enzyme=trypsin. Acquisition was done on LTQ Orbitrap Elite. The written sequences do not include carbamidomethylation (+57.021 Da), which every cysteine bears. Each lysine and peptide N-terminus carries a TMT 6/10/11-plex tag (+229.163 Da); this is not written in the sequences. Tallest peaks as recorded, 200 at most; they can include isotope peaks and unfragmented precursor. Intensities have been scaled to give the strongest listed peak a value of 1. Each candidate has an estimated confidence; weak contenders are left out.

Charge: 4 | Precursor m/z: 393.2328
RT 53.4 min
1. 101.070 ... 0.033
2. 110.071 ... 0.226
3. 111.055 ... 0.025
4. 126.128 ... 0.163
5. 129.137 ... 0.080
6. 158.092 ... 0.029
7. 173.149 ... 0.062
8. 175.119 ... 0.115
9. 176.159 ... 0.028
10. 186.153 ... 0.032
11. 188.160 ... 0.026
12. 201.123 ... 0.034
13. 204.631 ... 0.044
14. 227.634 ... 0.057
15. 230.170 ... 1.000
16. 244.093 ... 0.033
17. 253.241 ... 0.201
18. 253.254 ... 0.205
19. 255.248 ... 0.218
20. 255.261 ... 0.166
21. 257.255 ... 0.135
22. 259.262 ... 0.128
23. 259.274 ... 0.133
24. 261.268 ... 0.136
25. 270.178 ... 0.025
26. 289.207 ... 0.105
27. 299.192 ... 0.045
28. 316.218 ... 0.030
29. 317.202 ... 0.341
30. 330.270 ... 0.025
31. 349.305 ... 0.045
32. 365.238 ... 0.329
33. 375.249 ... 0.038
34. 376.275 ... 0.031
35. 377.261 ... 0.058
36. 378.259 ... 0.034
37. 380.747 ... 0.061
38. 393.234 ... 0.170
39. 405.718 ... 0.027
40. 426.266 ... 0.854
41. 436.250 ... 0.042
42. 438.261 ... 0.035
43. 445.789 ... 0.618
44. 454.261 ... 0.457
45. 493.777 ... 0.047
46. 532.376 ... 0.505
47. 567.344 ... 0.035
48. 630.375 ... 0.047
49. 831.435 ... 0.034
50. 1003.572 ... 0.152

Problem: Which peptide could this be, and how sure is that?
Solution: SHIQDIDKR
P(correct): 0.99

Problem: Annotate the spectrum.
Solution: 175.12 [y1], 532.38 [y2], 380.75 [y4^2], 438.26 [y5^2], 1003.57 [y6], 317.20 [b1], 454.26 [b2], 227.63 [b2^2], 567.34 [b3], 405.72 [b5^2], 158.09 [y1-NH3], 630.38 [y3-NH3], 493.78 [y6-NH3^2], 436.25 [b2-H2O], 289.21 [a1], 426.27 [a2], 393.23 [parent^4], 244.09 [QD internal], 101.07 [immonium Q], 110.07 [immonium H], 230.17 [tag ion], 126.13 [reporter ion], 129.14 [reporter ion]

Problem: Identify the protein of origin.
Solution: GABA(A) receptor-associated protein (MGAL_10B061300, A0A8B6HM30), residues 67 to 75 (other genes whose proteins hold it: 1).

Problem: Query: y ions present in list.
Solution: y1, y2, y4, y5 and y6.